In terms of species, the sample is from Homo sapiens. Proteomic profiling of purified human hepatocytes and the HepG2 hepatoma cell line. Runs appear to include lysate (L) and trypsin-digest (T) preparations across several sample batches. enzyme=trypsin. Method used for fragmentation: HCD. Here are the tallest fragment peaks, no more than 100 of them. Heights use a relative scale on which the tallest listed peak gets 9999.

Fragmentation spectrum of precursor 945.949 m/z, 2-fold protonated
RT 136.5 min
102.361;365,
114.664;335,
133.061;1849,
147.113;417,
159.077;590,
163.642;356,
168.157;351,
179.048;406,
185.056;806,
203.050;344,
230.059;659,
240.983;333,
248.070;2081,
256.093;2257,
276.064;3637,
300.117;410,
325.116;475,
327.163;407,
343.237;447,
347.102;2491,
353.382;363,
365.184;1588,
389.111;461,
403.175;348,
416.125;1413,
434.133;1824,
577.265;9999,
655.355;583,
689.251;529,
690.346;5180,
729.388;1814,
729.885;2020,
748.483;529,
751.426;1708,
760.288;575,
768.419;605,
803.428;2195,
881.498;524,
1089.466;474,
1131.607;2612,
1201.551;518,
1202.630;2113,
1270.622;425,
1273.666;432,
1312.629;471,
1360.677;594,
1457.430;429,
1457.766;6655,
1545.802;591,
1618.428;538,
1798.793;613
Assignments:
577.265	y5
1457.766	y14
690.346	y6
276.064	b2
1131.607	y10
347.102	b3
803.428	y7
1202.630	y11
248.070	a2
729.885	y14^2+i
434.133	b4
729.388	y14^2
365.184	y3
416.125	b4-H2O
159.077	int. AS
760.288	b8
689.251	b7
1201.551	b12
1273.666	y12
147.113	y1
300.117	int. PDS
327.163	int. PSAA
Assignment: N(+0.98)C(+57.02)ASPSAASQLILPDSMK (99%)
Chemical formula: C78H131N21O29S2 | Monoisotopic mass: 1889.8863 Da | Bond coverage: 11 of 17 | Protein match: Protein transport protein Sec24D (SEC24D, O94855) | Residues: 823-840